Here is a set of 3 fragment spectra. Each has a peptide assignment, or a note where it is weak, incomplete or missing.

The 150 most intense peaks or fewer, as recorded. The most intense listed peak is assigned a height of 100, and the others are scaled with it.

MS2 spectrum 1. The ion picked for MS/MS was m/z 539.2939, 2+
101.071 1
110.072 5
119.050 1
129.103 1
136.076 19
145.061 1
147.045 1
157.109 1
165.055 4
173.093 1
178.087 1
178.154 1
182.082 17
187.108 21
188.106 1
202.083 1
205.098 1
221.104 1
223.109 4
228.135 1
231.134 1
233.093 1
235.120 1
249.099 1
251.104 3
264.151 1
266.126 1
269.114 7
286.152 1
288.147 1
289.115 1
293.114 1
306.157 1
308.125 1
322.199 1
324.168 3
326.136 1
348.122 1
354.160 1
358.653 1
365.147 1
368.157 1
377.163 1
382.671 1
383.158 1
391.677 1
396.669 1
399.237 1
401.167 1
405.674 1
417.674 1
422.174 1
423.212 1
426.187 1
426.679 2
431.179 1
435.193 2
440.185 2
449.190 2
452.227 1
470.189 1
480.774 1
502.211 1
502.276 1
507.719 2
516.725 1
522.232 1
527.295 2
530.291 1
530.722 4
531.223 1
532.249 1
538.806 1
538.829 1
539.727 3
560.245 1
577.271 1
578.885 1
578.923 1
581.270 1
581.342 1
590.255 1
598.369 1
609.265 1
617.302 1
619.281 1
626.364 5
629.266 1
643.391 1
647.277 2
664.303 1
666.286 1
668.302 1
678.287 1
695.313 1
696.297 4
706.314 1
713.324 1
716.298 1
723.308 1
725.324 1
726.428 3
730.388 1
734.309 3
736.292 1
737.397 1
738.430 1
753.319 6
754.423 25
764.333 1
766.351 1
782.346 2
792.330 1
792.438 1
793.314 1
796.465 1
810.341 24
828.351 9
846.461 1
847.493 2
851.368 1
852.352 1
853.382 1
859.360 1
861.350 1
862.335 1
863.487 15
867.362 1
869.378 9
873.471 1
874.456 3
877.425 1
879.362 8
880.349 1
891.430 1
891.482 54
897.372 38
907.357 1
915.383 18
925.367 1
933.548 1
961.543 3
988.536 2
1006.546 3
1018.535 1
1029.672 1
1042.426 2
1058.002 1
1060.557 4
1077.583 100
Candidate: REIQVQHPA
Match probability: 0.99
Modifications: none; Chemical formula: C46H76N16O14; Mass error: +0.5 ppm; Protein match: T-complex protein 1 subunit gamma (CCT3, P49368); Order not fixed by the main ion series: R1-E2
Peak annotations: y2 +PA 187.108 | y3 +H 324.168 | y4 +Q 452.227 | y7 +IQV 792.438 | b2 +RE 286.152 | b3 +I 399.237 | b4 +Q 527.295 | b4++ 264.151 | b5 +V 626.364 | b6 +Q 754.423 | b7 +H 891.482 | b8 +P 988.536 | y3-H2O 306.157 | b6-NH3 737.397 | b7-H2O 873.471 | b7-NH3 874.456 | a5 598.369 | a6 726.428 | a7 863.487 | precursor-H2O++ 530.291 | precursor 1077.583 | imm Q 101.071 | imm H 110.072
Another precursor seems to contribute: YSDRSSGGSY [z=2] - y1 182.082 | b2 251.104 | y2 269.114 | y3 326.136 | y4 383.158 | y5 470.189 | b4 522.232 | b5 609.265 | b6 696.297 | y7 713.324 | b7 753.319 | b8 810.341 | y8 828.351 | b9 897.372 | y9 915.383

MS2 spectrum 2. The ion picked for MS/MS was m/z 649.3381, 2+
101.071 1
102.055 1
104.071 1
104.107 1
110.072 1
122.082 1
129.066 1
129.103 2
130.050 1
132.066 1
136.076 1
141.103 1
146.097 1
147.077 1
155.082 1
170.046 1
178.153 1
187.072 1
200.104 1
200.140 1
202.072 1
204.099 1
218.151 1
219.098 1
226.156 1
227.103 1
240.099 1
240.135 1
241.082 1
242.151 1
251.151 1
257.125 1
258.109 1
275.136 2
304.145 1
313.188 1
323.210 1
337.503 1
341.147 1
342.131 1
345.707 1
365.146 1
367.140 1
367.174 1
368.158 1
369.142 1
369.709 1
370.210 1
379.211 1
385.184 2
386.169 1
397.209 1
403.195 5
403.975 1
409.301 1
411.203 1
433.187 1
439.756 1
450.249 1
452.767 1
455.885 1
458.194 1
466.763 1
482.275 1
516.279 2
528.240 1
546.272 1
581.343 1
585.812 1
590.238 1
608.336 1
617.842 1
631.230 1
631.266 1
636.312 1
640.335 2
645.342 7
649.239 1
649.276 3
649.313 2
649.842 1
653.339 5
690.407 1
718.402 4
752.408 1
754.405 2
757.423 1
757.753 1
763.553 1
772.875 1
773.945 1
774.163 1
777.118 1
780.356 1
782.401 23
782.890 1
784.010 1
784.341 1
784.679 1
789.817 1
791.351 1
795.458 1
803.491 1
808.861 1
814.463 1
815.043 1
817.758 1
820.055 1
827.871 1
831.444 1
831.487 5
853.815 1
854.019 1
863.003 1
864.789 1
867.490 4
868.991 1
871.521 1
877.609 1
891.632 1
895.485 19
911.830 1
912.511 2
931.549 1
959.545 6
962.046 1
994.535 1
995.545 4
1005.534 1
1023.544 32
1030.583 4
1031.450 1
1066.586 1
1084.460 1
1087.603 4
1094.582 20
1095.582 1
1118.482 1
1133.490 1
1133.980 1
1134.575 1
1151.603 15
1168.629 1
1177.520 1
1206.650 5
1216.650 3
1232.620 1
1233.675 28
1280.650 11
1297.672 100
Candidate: M[Oxidation]REIVHIQAGQ
Match probability: 0.50
Runners-up: M[Oxidation]REIVHLQAGQ (0.50)
Peak annotations, taking the likeliest candidate: y1 +Q 147.077 | y2 +G 204.099 | y3 +A 275.136 | y4 +Q 403.195 | y5 +I 516.279 | y6 +H 653.339 | y7 +V 752.408 | y9 +EI 994.535 | b2 +M[Oxidation]R 304.145 | b3 +E 433.187 | b4 +I 546.272 | b5 +V 645.342 | b6 +H 782.401 | b7 +I 895.485 | b8 +Q 1023.544 | b9 +A 1094.582 | b10 +G 1151.603 | y1-H2O 129.066 | y1-NH3 130.050 | y2-NH3 187.072 | y3-H2O 257.125 | y3-NH3 258.109 | y4-H2O 385.184 | y4-NH3 386.169 | y6-NH3 636.312 | b4-CH4SO 482.275 | b5-CH4SO 581.343 | b6-CH4SO 718.402 | b7-CH4SO 831.487 | b8-CH4SO 959.545 | b8-H2O 1005.534 | b9-CH4SO 1030.583 | b10-CH4SO 1087.603 | b10-NH3 1134.575 | a6 754.405 | a7 867.490 | a8 995.545 | a9 1066.586 | precursor-H2O++ 640.335 | precursor 1297.672 | int. QA 200.104 | int. IQ 242.151 | int. HI 251.151 | int. IQA 313.188 | int. IQAG 370.210 | int. HIQ 379.211 | int. HIQA 450.249 | imm Q 101.071 | imm E 102.055 | imm H 110.072 | b9 M+1 1095.582

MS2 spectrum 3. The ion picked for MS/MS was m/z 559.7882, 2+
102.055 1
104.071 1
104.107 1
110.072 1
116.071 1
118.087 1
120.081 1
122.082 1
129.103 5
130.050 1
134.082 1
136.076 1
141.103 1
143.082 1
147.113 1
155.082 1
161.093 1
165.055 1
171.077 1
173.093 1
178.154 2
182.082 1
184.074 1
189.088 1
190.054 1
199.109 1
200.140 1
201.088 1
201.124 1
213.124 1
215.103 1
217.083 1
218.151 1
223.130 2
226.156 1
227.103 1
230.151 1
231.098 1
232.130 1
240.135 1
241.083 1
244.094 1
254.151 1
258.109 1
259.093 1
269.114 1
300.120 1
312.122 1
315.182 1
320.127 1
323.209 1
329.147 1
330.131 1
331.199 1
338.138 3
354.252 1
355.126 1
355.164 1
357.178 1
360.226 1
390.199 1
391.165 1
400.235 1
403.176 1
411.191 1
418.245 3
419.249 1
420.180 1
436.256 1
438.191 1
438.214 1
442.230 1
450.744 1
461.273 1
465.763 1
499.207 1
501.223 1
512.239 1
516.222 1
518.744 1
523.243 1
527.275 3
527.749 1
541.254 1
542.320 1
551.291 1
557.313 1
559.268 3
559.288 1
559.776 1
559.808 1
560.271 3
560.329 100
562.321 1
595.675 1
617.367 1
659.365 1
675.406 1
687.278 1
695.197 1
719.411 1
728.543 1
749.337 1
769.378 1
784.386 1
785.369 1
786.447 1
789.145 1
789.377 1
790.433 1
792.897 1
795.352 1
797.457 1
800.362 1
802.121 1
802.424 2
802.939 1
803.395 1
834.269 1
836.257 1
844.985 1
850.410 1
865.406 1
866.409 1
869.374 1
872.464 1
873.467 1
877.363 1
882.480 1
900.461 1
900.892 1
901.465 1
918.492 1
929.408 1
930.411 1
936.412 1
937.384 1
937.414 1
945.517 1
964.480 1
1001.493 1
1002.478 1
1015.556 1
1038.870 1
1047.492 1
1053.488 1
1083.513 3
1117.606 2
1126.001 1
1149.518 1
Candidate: AEQDLTTKNV
Match probability: 0.90
Modifications: none; Chemical formula: C46H79N13O19; Mass error: +0.3 ppm; Protein match: Proteasome subunit alpha type-1 (PSMA1, P25786); Order not fixed by the main ion series: A1-E2
Peak annotations: y1 +V 118.087 | y2 +N 232.130 | y3 +K 360.226 | y4 +T 461.273 | y5 +T 562.321 | y6 +L 675.406 | y7 +D 790.433 | y8 +Q 918.492 | b2 +AE 201.088 | b3 +Q 329.147 | b9 1001.493 | y2-NH3 215.103 | y8-NH3 901.465 | y8-H2O++ 450.744 | b3-NH3 312.122 | a2 173.093 | imm E 102.055

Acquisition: Derived from Homo sapiens. The workflow contained no protease digestion step. Measured on Orbitrap Fusion Lumos.